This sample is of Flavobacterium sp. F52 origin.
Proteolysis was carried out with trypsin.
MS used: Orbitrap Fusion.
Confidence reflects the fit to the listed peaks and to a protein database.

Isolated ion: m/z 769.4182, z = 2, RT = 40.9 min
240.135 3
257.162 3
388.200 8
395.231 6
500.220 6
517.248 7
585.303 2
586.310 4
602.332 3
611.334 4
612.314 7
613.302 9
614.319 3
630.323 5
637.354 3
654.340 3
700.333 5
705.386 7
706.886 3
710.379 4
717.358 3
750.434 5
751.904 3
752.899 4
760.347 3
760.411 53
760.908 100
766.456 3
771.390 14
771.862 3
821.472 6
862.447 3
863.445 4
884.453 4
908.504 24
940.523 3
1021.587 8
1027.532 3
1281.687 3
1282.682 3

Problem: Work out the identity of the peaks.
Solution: 395.231 [y3 +TFK], 637.354 [y5 +LE], 750.434 [y6 +L], 821.472 [y7 +A], 908.504 [y8 +S], 1021.587 [y9 +I], 1281.687 [y11 +ME], 705.386 [y12^2 +K], 257.162 [b2 +QK], 388.200 [b3 +M], 517.248 [b4 +E], 630.323 [b5 +I], 717.358 [b6 +S], 240.135 [b2-17], 500.220 [b4-17], 612.314 [b5-18], 613.302 [b5-17], 700.333 [b6-17], 884.453 [b8-17], 614.319 [b11-17^2], 602.332 [a5], 760.411 [precursor-18^2], 760.908 [precursor-17^2], 1282.682 [y11 isotope]

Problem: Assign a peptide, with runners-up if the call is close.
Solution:
#1 QKMEISALLETFK 0.99

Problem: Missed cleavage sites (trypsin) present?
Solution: 1 found, after K2.

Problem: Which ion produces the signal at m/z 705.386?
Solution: That's y12^2 at m/z 705.386, in other words the last 12 residues (KMEISALLETFK), charge 2+.

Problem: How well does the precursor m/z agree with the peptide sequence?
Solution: The expected m/z is 769.4184, making the error -0.2 ppm.

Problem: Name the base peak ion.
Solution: m/z 760.908 is identified as precursor-17^2, representing the whole peptide after loss of ammonia.